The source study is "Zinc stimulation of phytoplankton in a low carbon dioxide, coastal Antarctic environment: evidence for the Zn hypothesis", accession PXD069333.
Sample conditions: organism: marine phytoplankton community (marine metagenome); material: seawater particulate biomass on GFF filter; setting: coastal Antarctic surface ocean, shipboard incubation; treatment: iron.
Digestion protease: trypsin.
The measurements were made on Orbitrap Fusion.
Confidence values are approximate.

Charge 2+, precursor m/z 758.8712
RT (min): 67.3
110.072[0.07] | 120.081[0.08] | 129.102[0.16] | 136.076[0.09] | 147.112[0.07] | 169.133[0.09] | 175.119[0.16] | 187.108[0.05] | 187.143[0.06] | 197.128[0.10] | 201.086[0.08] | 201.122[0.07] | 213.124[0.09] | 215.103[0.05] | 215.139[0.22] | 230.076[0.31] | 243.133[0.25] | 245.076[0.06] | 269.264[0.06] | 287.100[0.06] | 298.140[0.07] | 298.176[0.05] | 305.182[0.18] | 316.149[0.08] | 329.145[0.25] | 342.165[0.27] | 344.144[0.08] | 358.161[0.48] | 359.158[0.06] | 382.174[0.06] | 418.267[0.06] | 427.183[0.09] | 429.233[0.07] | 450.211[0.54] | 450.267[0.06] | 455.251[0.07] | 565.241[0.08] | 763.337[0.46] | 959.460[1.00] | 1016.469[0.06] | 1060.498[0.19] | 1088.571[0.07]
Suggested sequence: IEDVTPVPTDC[Propionamide]TR
How sure: 75%
Other possibilities: anything else 25%
Precursor neutral mass: 1515.728 Da
Assignments: int. PV-CO at 169.133, y1 at 175.119, int. DV-CO at 187.108, int. PV at 197.128, int. VT at 201.122, int. DV at 215.103, a2 at 215.139, b2 at 243.133, int. ED at 245.076, int. DVT-H2O at 298.140, int. VTP at 298.176, int. DVT at 316.149, int. EDV at 344.144, b3 at 358.161, y6++ at 382.174, y3 at 450.211, y4 at 565.241, y6 at 763.337, y8 at 959.460, y9 at 1060.498